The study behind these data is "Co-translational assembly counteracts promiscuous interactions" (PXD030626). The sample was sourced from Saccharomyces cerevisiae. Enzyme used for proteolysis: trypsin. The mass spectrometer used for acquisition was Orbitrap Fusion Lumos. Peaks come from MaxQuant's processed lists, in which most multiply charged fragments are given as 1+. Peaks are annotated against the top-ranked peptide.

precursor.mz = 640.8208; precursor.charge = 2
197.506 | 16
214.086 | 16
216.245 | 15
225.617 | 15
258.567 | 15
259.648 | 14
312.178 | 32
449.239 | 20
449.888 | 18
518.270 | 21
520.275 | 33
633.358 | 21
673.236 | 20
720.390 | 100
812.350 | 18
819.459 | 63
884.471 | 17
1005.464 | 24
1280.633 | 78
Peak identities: 312.178 = y2, 449.239 = y3, 520.275 = y4, 633.358 = y5, 720.390 = y6, 819.459 = y7, 518.270 = y9²⁺, 1280.633 = parent
Rank 1: GTSSEVSLAHHR
Confidence in the match: 99%
PTMs: none
Elemental formula: C52H85N19O19
Calculated mass: 1279.6269 Da
Precursor mass error: +0.1 ppm
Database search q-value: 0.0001
From protein: Protein SPA2 (SPA2, P23201)
Location: 2-13
Organism: Saccharomyces cerevisiae
Observed mass: 1279.627 Da
Residues the ladder does not order: G1-S3, S4-E5, H11-R12